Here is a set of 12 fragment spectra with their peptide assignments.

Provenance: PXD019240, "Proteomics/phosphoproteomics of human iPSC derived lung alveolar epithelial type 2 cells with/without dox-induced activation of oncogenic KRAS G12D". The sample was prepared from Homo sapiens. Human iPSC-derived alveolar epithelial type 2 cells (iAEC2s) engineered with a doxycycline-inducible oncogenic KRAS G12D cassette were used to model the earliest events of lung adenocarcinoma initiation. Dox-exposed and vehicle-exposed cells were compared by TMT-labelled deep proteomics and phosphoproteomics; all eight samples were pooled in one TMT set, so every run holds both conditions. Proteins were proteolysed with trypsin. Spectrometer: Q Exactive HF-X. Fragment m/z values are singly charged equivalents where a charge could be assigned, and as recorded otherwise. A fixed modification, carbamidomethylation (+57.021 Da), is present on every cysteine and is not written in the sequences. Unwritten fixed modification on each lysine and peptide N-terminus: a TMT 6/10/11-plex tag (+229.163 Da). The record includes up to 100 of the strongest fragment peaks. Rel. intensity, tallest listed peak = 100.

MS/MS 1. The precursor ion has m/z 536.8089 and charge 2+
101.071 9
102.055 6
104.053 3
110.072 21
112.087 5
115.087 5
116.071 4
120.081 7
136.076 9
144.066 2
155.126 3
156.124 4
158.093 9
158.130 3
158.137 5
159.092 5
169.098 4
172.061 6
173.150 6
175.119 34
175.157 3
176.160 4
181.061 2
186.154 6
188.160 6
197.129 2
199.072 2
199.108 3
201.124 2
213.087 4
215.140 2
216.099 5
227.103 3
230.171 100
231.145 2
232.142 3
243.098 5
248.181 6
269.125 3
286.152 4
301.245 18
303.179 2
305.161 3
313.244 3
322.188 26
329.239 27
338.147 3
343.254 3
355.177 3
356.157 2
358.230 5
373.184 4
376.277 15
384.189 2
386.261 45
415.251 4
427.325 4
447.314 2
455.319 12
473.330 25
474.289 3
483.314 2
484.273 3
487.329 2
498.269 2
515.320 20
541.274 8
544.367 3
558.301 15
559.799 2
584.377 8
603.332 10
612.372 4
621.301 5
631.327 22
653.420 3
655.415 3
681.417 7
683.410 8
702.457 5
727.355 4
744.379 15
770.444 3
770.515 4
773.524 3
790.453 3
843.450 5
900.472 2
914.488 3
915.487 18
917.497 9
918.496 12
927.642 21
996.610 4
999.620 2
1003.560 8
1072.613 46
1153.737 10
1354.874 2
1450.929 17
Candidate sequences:
1. VWPASQR [0.98]
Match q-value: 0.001
Peaks accounted for:
y1 +R	175.119
y2 +Q	303.179
y5 +PAS	558.301
y6 +W	744.379
b1 +V	329.239
b2 +W	515.320
b3 +P	612.372
b4 +A	683.410
b5 +S	770.444
y1-NH3	158.093
y2-NH3	286.152
y3-NH3	373.184
y5-NH3	541.274
y6-NH3	727.355
a1	301.245
a2	487.329
a3	584.377
a4	655.415
precursor	1072.613
WPA internal	355.177
PASQ internal	384.189
immonium Q	101.071
immonium R-NH3	112.087
immonium W	159.092
tag ion	230.171

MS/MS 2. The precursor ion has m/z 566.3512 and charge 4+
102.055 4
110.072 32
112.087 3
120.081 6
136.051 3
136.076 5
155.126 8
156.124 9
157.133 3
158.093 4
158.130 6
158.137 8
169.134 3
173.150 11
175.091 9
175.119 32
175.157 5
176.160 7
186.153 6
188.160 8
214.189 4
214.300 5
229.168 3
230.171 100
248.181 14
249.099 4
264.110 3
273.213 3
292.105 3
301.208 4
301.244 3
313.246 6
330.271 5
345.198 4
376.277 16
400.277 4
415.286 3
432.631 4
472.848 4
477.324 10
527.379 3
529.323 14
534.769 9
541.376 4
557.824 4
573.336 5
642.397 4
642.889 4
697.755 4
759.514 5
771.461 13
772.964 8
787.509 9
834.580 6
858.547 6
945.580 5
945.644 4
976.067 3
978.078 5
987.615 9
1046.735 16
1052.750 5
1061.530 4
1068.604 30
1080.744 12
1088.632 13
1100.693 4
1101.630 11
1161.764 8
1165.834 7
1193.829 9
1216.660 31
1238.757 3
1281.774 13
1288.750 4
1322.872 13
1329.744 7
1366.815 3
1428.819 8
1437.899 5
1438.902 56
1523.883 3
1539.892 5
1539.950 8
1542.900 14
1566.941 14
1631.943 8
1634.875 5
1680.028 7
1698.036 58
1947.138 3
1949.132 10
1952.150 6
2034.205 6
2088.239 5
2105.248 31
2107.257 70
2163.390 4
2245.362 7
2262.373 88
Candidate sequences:
1. AKEAQDDLVKTK [0.90]
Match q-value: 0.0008
Peaks accounted for:
y1 +K	376.277
y2 +T	477.324
y3 +K	834.580
y5 +LV	1046.735
y6 +D	1161.764
b1 +A	301.208
b3 +KE	787.509
b4 +A	858.547
b6 +QD	1101.630
b7 +D	1216.660
b8 +L	1329.744
b9 +V	1428.819
a1	273.213
a3	759.514
immonium E	102.055
tag ion	230.171

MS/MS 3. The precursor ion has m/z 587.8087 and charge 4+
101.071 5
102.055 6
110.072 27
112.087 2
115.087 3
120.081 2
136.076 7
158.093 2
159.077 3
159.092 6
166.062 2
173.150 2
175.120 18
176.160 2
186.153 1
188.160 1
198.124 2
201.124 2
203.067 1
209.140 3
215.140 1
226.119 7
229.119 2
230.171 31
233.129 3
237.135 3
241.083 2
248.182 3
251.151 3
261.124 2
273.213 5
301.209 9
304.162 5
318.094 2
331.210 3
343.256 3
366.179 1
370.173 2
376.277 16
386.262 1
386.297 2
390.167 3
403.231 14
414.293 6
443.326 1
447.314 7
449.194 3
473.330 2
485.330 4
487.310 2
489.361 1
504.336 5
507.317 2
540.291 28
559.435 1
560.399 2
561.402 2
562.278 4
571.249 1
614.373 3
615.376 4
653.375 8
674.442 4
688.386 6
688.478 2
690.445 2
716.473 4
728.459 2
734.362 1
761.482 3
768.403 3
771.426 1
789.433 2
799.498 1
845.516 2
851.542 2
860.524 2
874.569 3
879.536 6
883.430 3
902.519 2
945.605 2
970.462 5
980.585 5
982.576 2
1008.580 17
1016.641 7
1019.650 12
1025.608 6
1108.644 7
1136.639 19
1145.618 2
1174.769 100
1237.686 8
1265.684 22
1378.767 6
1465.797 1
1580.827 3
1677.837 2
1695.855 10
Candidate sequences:
1. KEYEQELSDDLHVER [0.99]
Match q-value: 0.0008
Peaks accounted for:
y1 +R	175.120
y2 +E	304.162
y3 +V	403.231
y4 +H	540.291
y5 +L	653.375
y6 +D	768.403
y7 +D	883.430
y8 +S	970.462
b2 +KE	716.473
b3 +Y	879.536
b4 +E	1008.580
b5 +Q	1136.639
b6 +E	1265.684
b7 +L	1378.767
b8 +S	1465.797
b9 +D	1580.827
b10 +D	1695.855
y1-NH3	158.093
b10-H2O	1677.837
a1	559.435
a2	688.478
a3	851.542
a4	980.585
a5	1108.644
a6	1237.686
SDD internal	318.094
DLH internal	366.179
immonium Q	101.071
immonium E	102.055
immonium H	110.072
immonium R-NH3	112.087
immonium Y	136.076
tag ion	230.171

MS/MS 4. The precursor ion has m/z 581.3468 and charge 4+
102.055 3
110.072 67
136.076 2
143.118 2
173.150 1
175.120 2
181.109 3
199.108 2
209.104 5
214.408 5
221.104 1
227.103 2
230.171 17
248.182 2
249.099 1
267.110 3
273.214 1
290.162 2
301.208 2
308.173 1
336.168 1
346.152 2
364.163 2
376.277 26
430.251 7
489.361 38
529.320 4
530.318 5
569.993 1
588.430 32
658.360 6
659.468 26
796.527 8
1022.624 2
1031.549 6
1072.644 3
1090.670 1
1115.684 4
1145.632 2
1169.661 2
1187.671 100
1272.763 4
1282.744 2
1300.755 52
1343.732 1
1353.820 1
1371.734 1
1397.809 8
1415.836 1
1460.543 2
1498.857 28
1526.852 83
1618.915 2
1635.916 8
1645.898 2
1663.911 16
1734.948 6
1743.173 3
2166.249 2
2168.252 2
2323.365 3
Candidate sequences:
1. AEVEGKDLPEHAVLK [0.99]
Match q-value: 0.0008
Peaks accounted for:
y1 +K	376.277
y2 +L	489.361
y3 +V	588.430
y4 +A	659.468
y5 +H	796.527
y7 +PE	1022.624
b1 +A	301.208
b2 +E	430.251
b3 +V	529.320
b4 +E	658.360
b6 +GK	1072.644
b7 +D	1187.671
b8 +L	1300.755
b9 +P	1397.809
b10 +E	1526.852
b11 +H	1663.911
b12 +A	1734.948
b7-H2O	1169.661
b8-H2O	1282.744
b11-H2O	1645.898
a1	273.214
a8	1272.763
a10	1498.857
a11	1635.916
HA-CO internal	181.109
PE-CO internal	199.108
HA internal	209.104
PE internal	227.103
EH-H2O internal	249.099
EH internal	267.110
HAV internal	308.173
PEH-H2O internal	346.152
PEH internal	364.163
GKD internal	530.318
immonium E	102.055
immonium H	110.072
tag ion	230.171

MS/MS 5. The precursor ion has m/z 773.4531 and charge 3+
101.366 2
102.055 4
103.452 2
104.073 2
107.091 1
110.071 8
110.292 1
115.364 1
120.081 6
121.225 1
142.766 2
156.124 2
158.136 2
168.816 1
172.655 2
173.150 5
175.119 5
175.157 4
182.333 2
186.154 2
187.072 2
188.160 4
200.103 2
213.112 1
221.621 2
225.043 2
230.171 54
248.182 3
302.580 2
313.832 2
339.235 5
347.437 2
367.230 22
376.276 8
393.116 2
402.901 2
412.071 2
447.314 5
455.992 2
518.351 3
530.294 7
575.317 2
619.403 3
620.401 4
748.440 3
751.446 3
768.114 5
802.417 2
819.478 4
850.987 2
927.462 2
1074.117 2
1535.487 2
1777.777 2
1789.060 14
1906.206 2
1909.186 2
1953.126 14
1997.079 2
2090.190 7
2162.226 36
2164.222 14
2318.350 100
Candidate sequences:
1. HYGGLTGLNKAETAAK [0.99]
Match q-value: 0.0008
Peaks accounted for:
y1 +K	376.276
y2 +A	447.314
y3 +A	518.351
y4 +T	619.403
y5 +E	748.440
y6 +A	819.478
y14	1789.060
b1 +H	367.230
b2 +Y	530.294
a1	339.235
precursor	2318.350
immonium E	102.055
immonium H	110.071
tag ion	230.171

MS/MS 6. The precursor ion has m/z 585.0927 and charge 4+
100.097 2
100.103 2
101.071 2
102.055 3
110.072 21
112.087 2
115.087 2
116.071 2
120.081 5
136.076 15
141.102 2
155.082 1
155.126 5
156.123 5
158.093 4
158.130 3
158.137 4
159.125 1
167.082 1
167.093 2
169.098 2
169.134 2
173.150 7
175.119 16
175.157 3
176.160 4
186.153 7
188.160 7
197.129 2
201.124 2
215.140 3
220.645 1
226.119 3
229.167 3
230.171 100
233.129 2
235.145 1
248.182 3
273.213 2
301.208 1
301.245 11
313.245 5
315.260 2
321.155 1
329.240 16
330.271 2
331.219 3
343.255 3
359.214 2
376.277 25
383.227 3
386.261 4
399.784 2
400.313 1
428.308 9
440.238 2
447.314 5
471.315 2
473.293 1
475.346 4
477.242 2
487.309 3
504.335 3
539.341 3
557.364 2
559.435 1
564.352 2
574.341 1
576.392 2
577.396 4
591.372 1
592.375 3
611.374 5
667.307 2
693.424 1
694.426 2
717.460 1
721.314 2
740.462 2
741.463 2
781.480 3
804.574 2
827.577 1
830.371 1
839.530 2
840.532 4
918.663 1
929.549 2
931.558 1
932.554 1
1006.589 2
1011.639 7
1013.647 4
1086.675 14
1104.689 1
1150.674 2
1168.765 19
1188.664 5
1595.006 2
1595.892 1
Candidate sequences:
1. TLFKDASGNLDKNAR [0.90]
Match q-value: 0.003
Peaks accounted for:
y1 +R	175.119
y4 +KNA	717.460
y6²⁺ +LD	473.293
b1 +T	331.219
b3 +LF	591.372
b7²⁺	611.374
y1-NH3	158.093
immonium R-NH3	112.087
immonium F	120.081
tag ion	230.171

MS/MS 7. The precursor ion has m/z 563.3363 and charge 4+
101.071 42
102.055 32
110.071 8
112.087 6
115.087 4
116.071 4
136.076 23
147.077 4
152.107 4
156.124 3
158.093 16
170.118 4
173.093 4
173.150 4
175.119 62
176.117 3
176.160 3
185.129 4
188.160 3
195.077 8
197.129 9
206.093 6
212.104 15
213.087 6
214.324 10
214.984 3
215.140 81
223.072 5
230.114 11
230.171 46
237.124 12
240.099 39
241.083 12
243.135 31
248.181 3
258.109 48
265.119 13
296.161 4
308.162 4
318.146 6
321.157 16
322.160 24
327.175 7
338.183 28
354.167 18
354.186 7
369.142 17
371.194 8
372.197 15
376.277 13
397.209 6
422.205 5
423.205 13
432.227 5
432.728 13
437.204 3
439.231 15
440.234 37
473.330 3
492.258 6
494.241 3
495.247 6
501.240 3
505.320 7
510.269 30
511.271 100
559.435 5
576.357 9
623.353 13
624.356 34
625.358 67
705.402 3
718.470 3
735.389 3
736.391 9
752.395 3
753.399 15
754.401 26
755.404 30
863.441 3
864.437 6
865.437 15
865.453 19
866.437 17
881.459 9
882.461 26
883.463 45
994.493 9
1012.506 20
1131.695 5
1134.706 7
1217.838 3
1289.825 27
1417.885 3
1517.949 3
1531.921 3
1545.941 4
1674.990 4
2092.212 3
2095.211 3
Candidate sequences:
1. KMVKDQQEAEK [0.90]
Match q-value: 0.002
Peaks accounted for:
y1 +K	376.277
y2 +E	505.320
y3 +A	576.357
y4 +E	705.402
b2 +KM	718.470
b5 +VKD	1289.825
b6 +Q	1417.885
b7 +Q	1545.941
b8 +E	1674.990
a1	559.435
a7	1517.949
immonium Q	101.071
immonium E	102.055
tag ion	230.171

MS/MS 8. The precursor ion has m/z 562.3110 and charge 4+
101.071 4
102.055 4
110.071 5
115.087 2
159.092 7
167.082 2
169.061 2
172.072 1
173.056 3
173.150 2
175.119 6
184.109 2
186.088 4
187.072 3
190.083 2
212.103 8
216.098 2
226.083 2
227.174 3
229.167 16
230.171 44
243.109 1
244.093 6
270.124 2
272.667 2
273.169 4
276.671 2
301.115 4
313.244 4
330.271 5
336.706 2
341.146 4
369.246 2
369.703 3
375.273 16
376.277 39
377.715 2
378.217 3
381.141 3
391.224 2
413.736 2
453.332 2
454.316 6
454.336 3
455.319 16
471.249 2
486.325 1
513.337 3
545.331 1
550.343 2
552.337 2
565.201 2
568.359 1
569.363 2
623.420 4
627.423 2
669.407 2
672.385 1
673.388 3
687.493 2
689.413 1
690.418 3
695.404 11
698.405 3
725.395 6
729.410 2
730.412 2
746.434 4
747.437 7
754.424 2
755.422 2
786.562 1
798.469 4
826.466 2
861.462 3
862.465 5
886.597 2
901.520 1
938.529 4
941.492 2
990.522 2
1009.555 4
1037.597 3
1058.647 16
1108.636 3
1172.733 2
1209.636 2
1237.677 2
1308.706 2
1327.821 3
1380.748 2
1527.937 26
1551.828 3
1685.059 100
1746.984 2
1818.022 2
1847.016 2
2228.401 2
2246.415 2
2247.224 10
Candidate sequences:
1. RPPDTAAVAEQRPGVAPER [0.90]
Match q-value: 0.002
Peaks accounted for:
y1 +R	175.119
y7	725.395
y9 +QR	1009.555
y11 +AE	1209.636
y12 +V	1308.706
y15 +TAA	1551.828
b4	695.404
b7 +TAA	938.529
b8 +V	1037.597
b9 +A	1108.636
b10 +E	1237.677
immonium Q	101.071
immonium E	102.055
tag ion	230.171

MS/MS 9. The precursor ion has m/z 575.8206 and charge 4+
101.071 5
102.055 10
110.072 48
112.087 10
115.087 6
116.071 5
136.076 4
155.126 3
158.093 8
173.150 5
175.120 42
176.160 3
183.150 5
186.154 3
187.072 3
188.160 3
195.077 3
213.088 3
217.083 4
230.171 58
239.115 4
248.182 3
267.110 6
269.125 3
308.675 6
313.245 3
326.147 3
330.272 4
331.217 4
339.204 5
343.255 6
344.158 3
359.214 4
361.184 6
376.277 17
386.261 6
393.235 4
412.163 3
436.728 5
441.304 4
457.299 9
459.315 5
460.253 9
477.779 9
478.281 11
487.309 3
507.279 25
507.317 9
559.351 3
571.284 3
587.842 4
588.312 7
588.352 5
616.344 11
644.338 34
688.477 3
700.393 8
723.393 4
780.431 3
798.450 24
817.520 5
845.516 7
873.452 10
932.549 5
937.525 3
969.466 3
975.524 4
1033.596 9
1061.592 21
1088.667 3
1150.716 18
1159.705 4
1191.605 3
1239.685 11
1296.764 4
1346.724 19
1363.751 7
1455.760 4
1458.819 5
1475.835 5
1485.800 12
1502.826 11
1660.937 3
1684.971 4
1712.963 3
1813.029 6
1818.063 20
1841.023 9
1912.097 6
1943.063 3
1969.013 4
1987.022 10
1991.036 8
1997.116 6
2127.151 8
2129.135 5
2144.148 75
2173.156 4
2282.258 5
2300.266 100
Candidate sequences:
1. EKESELGDRPLQVGER [0.99]
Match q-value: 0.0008
Peaks accounted for:
y1 +R	175.120
y3 +GE	361.184
y4 +V	460.253
y5 +Q	588.312
y7 +PL	798.450
y8²⁺ +R	477.779
y11 +LGD	1239.685
y13 +SE	1455.760
b1 +E	359.214
b3 +KE	845.516
b4 +S	932.549
b5 +E	1061.592
b6²⁺ +L	587.842
b8 +GD	1346.724
b9 +R	1502.826
b11 +PL	1712.963
b12 +Q	1841.023
b14 +VG	1997.116
y1-NH3	158.093
y3-NH3	344.158
y5-NH3	571.284
y8-NH3	937.525
b9-NH3	1485.800
a1	331.217
a2	688.477
a3	817.520
a5	1033.596
a11	1684.971
a12	1813.029
precursor	2300.266
PLQ internal	339.204
immonium Q	101.071
immonium E	102.055
immonium R-NH3	112.087
tag ion	230.171

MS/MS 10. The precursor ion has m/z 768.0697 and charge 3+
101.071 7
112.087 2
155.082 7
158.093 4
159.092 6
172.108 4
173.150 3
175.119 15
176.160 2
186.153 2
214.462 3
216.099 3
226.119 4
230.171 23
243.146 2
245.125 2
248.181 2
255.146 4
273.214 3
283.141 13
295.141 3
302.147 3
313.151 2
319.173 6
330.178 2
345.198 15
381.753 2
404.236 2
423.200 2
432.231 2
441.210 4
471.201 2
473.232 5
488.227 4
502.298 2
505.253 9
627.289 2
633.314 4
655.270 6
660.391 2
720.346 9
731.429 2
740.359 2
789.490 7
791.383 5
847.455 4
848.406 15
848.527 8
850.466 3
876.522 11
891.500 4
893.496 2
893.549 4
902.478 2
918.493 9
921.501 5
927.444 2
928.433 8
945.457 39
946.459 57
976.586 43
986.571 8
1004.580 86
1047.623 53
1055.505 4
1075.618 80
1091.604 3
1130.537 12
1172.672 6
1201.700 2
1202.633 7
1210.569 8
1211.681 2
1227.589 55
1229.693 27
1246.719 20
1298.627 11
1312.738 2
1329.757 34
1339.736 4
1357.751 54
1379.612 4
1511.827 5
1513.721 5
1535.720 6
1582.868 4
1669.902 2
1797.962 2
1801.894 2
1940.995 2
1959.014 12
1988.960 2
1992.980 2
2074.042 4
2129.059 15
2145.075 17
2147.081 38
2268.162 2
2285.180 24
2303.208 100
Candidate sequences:
1. DSKSQAPGQPGASQWGSR [0.99]
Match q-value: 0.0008
Peaks accounted for:
y1 +R	175.119
y3 +GS	319.173
y4 +W	505.253
y5 +Q	633.314
y6 +S	720.346
y7 +A	791.383
y8 +G	848.406
y9 +P	945.457
y9²⁺	473.232
y11 +GQ	1130.537
y12 +P	1227.589
y13 +A	1298.627
y15 +SQ	1513.721
b1 +D	345.198
b2 +S	432.231
b3 +K	789.490
b4 +S	876.522
b5 +Q	1004.580
b6 +A	1075.618
b7 +P	1172.672
b8 +G	1229.693
b9 +Q	1357.751
b11 +PG	1511.827
b12 +A	1582.868
b13 +S	1669.902
b14 +Q	1797.962
y1-NH3	158.093
y2-NH3	245.125
y3-NH3	302.147
y4-NH3	488.227
y9-H2O	927.444
y9-NH3	928.433
y10-H2O	1055.505
y12-NH3	1210.569
y17-NH3	1940.995
b5-H2O	986.571
b8-H2O	1211.681
b9-H2O	1339.736
a2	404.236
a4	848.527
a5	976.586
a6	1047.623
a8	1201.700
a9	1329.757
PG internal	155.082
SQ internal	216.099
QP internal	226.119
PGQ internal	283.141
PGAS internal	313.151
PGASQ internal	441.210
PGASQW internal	627.289
SKSQ internal	660.391
immonium Q	101.071
immonium R-NH3	112.087
immonium W	159.092
tag ion	230.171

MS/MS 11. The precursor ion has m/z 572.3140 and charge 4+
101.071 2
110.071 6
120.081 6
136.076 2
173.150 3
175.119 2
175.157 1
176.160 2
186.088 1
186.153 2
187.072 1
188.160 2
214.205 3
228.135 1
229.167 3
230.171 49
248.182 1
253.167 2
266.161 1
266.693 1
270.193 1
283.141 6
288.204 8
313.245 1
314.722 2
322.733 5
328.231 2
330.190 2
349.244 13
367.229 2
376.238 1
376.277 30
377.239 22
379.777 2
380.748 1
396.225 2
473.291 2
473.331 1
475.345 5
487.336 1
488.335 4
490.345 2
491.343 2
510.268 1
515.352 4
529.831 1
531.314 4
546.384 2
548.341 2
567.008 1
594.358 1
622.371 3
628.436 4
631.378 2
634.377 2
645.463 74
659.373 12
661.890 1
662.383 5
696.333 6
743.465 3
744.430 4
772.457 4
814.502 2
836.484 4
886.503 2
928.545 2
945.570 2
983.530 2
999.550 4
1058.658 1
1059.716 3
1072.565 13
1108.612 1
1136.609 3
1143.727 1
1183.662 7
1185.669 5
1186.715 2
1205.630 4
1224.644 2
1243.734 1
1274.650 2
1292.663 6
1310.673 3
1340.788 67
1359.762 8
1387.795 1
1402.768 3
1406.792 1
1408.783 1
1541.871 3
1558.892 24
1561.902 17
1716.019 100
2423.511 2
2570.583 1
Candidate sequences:
1. HLNLEYHSSMIADAVK [0.90]
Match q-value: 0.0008
Peaks accounted for:
y1 +K	376.277
y2 +V	475.345
y3 +A	546.384
b1 +H	367.229
b3 +LN	594.358
b5 +LE	836.484
b6 +Y	999.550
b7 +H	1136.609
b9 +SS	1310.673
b8-H2O	1205.630
b9-H2O	1292.663
a7	1108.612
immonium H	110.071
immonium Y	136.076
tag ion	230.171

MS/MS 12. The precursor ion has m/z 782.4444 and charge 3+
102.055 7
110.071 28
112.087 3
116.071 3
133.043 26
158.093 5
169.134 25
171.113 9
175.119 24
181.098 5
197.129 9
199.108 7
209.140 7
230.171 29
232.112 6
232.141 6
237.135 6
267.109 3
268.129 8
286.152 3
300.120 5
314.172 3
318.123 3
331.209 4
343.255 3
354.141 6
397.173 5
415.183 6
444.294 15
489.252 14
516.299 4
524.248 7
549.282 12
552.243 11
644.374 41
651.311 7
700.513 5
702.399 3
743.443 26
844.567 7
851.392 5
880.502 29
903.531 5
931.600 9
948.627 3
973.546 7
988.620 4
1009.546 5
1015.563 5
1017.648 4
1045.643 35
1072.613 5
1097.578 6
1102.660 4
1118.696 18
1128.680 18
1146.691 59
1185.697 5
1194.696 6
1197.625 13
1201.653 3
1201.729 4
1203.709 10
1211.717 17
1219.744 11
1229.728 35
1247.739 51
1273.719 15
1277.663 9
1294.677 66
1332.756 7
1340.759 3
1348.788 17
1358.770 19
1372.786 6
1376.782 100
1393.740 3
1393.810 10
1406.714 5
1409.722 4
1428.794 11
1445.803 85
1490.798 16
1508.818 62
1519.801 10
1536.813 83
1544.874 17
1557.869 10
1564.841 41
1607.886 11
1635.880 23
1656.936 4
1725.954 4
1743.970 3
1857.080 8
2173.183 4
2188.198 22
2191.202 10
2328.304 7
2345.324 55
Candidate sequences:
1. GSDGKLQEVGQVSVSLQR [0.90]
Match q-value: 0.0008
Peaks accounted for:
y1 +R	175.119
y9	973.546
y10 +V	1072.613
y11 +E	1201.653
y15	1857.080
b3 +GSD	489.252
b5 +GK	903.531
b8 +LQE	1273.719
b9 +V	1372.786
b11 +GQ	1557.869
b12 +V	1656.936
b13 +S	1743.970
y1-NH3	158.093
y2-NH3	286.152
b13-H2O	1725.954
precursor	2345.324
immonium E	102.055
immonium R-NH3	112.087
tag ion	230.171